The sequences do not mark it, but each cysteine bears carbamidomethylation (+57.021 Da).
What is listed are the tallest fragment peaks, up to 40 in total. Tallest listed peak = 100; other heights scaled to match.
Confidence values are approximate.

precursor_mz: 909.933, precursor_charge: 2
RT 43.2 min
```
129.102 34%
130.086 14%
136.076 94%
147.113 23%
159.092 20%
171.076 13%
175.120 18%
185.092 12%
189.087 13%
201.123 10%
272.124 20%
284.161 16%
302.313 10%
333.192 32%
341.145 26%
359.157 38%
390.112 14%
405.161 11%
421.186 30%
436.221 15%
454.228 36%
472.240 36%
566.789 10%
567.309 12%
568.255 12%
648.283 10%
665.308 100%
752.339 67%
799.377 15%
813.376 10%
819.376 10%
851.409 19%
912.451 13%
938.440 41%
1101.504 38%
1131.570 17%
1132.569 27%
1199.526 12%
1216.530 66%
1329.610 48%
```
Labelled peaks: y_1+ +K 147.113; y_3+ +CN 421.186; y_4+ +F 568.255; y_5+ +P 665.308; y_6+ +S 752.339; y_7+ +V 851.409; y_8+ +S 938.440; y_9+ +Y 1101.504; y_10+ +D 1216.530; y_11+ +I 1329.610; b_2+ +ST 189.087; y_1-H2O+ 129.102; y_1-NH3+ 130.086; y_5-NH3+ 648.283; b_2-H2O+ 171.076; b_3-H2O+ 272.124; b_4-H2O+ 359.157; b_5-H2O+ 472.240; int(SP) 185.092; int(SL) 201.123; int(VSP) 284.161; int(PFC) 405.161; imm(Y) 136.076
Assignment: STTSLIDYSVSPFCNK
Chance of being right: 99%
Not ruled out: none close
Modified residues: only the fixed ones
Elemental formula: C79H123N19O28S
Monoisotopic mass: 1817.8506 Da
Matched intensity: 72%
Bonds covered: 11 of 15
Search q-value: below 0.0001
Observed mass: 1817.851 Da

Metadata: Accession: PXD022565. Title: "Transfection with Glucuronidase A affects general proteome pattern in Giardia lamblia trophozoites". The biological source of the sample is Giardia duodenalis assemblage B. Experimental condition: strain: WBC6; material: trophozoites; genotype: wild type (untransfected); medium: modified TYI-S-33. Digestion was done with trypsin. How were the spectra acquired? On Q Exactive HF, using HCD.